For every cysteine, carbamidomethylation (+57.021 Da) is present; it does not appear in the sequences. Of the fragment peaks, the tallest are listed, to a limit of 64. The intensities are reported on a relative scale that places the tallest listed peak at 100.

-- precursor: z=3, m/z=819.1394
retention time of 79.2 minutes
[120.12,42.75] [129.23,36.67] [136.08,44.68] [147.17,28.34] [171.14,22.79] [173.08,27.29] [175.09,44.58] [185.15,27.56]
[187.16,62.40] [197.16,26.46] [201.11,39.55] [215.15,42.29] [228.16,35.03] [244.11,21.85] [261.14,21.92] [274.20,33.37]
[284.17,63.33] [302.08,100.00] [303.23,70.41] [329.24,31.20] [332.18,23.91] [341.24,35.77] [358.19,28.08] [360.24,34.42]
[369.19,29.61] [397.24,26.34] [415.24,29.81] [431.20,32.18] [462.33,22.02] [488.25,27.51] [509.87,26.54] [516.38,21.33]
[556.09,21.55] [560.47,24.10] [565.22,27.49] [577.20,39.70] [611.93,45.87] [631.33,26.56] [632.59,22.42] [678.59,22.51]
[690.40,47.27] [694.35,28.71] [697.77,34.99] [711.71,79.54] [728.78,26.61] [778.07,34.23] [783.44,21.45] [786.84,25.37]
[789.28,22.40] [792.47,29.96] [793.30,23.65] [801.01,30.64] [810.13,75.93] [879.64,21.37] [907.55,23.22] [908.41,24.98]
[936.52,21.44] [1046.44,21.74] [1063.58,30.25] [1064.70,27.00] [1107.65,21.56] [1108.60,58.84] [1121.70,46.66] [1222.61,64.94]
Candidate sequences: {"QSLINAAMASISLIQLKLQ(deam)AGRK": "very low, 30%", "QSLIDAAMASISLIQLKLQAGRK": "very low, 10%", "QSLINAAMASISLIQ(deam)LKLQAGRK": "very low, 5%"}
Precursor neutral mass: 2454.396 Da
What each peak is for the first candidate:
[120.12,42.75] [?] [129.23,36.67] [?] [136.08,44.68] [?] [147.17,28.34] [y1] [171.14,22.79] [?] [173.08,27.29] [?] [175.09,44.58] [?] [185.15,27.56] [?]
[187.16,62.40] [?] [197.16,26.46] [?] [201.11,39.55] [?] [215.15,42.29] [?] [228.16,35.03] [?] [244.11,21.85] [?] [261.14,21.92] [?] [274.20,33.37] [?]
[284.17,63.33] [?] [302.08,100.00] [?] [303.23,70.41] [?] [329.24,31.20] [b3] [332.18,23.91] [?] [341.24,35.77] [?] [358.19,28.08] [?] [360.24,34.42] [y3]
[369.19,29.61] [?] [397.24,26.34] [?] [415.24,29.81] [?] [431.20,32.18] [y4] [462.33,22.02] [?] [488.25,27.51] [?] [509.87,26.54] [?] [516.38,21.33] [?]
[556.09,21.55] [?] [560.47,24.10] [y5] [565.22,27.49] [?] [577.20,39.70] [?] [611.93,45.87] [?] [631.33,26.56] [?] [632.59,22.42] [?] [678.59,22.51] [y12^2]
[690.40,47.27] [?] [694.35,28.71] [?] [697.77,34.99] [?] [711.71,79.54] [?] [728.78,26.61] [?] [778.07,34.23] [?] [783.44,21.45] [y7-H2O] [786.84,25.37] [?]
[789.28,22.40] [?] [792.47,29.96] [?] [793.30,23.65] [?] [801.01,30.64] [?] [810.13,75.93] [?] [879.64,21.37] [y16^2] [907.55,23.22] [?] [908.41,24.98] [?]
[936.52,21.44] [?] [1046.44,21.74] [?] [1063.58,30.25] [?] [1064.70,27.00] [?] [1107.65,21.56] [?] [1108.60,58.84] [?] [1121.70,46.66] [?] [1222.61,64.94] [?]

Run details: The sample material stems from Salmonella phage SPN3US. Conditions of this sample: material: cells; medium: M9CA medium with glucose. Protease: trypsin. Which instrument? Orbitrap Fusion Lumos. Fragment masses are of low resolution, good to about 0.5 m/z.